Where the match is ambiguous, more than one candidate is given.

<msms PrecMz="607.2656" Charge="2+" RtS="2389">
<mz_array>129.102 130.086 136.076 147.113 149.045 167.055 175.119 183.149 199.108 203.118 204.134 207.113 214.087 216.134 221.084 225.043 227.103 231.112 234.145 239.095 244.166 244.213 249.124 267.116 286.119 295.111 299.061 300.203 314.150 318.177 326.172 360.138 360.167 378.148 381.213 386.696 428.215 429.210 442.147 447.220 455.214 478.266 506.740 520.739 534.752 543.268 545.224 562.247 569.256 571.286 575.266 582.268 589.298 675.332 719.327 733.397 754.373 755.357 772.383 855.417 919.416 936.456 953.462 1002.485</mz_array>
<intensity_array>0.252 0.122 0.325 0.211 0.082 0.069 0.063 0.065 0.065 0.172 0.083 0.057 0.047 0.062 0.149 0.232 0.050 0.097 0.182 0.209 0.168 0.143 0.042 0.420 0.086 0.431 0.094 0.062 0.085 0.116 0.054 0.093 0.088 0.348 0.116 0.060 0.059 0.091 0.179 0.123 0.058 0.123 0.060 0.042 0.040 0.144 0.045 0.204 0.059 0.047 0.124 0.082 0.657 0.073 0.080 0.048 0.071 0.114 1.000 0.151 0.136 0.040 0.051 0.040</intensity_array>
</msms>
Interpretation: M[Oxidation]FM[Oxidation]PIDENGK [confident]
Chemical formula: C51H80N12O18S2 | Precursor mass error: +0.9 ppm | Explained intensity: 52% | Backbone bonds with an ion: 8 of 9 | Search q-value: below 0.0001 | Source protein: 19S cap proteasome S2 subunit (EHI_198010, C4MB71) | Location: 769-778 | Organism: Entamoeba histolytica | Observed mass: 1212.517 Da | Order not fixed by the main ion series: M1-F2
Peak assignments: 772.38 -> y7, 295.11 -> b2, 267.12 -> a2, 378.15 -> b3-CH4SO, 129.10 -> y1-H2O, 147.11 -> y1, 562.25 -> y5, 442.15 -> b3, 855.42 -> y8-CH4SO, 919.42 -> y8, 575.27 -> precursor-CH4SO++, 447.22 -> y4, 130.09 -> y1-NH3, 318.18 -> y3, 755.36 -> y7-NH3, 231.11 -> b2-CH4SO, 429.21 -> y4-H2O, 204.13 -> y2, 675.33 -> y6, 754.37 -> y7-H2O, 386.70 -> y7++, 569.26 -> internal PIDEN, 455.21 -> internal PIDE, 326.17 -> internal PID, 545.22 -> y5-NH3, 1002.49 -> y9-CH4SO

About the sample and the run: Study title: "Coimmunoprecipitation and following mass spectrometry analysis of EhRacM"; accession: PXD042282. The specimen is from Entamoeba histolytica HM-1:IMSS. Recorded for this sample: strain: HM-1:IMSS; material: trophozoites; genotype: HA-EhRacM overexpression; treatment: DSP crosslinking; medium: BIS medium; extract: anti-HA co-immunoprecipitation eluate. Protein cleavage by trypsin. Instrument used: Orbitrap Fusion Lumos.